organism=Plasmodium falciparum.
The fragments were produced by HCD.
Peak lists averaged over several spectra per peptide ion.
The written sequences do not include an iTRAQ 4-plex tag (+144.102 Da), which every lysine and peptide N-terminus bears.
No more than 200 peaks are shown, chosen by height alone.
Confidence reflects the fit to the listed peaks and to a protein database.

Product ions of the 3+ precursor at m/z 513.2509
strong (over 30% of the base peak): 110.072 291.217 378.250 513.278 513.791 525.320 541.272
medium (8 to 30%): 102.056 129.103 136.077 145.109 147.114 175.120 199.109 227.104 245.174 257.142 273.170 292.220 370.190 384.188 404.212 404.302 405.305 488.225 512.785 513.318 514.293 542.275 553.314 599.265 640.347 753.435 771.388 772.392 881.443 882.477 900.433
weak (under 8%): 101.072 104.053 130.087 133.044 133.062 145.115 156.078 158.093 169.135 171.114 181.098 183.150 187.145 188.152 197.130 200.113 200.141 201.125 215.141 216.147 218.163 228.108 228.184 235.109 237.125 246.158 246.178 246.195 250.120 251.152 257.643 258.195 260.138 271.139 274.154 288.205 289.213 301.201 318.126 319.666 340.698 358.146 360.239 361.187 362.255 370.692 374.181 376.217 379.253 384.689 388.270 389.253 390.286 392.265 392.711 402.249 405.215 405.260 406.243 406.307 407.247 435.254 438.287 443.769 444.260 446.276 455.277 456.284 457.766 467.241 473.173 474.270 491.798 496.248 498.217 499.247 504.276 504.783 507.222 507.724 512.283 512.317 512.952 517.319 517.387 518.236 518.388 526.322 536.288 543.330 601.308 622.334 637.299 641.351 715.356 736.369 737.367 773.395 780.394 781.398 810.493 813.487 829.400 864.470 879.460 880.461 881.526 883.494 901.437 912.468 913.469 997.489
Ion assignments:
  291.217 y1
  378.250 y2
  525.320 y3
  640.347 y4
  771.388 y5
  900.433 y6
  997.489 y7
  499.247 y7++
  273.170 b1
  404.212 b2
  541.272 b3
  271.139 b3++
  319.666 b4++
  384.188 b5++
  507.222 b7++
  360.239 y2-H2O
  622.334 y4-H2O
  498.217 b7-H2O++
  245.174 a1
  376.217 a2
  199.109 int PE-CO
  227.104 int PE
  235.109 int FS
  358.146 int PEM
  473.173 int PEMD
  101.072 imm(Q)
  102.056 imm(E)
  104.053 imm(M)
  110.072 imm(H)
  145.109 cleaved tag
  200.113 int PE-CO 13C
  228.108 int PE 13C
  246.178 a1 13C
  292.220 y1 13C
  379.253 y2 13C
  384.689 b5++ 13C
  405.215 b2 13C
  507.724 b7++ 13C
  526.322 y3 13C
  542.275 b3 13C
  641.351 y4 13C
  772.392 y5 13C
  773.395 y5 13C2
  901.437 y6 13C
Suggested sequence: QMHPEMDFSK
Est. probability: 0.99
Runners-up: -
Modified residues: only the fixed ones; Formula: C61[13C]6H104N16[15N]2O19S2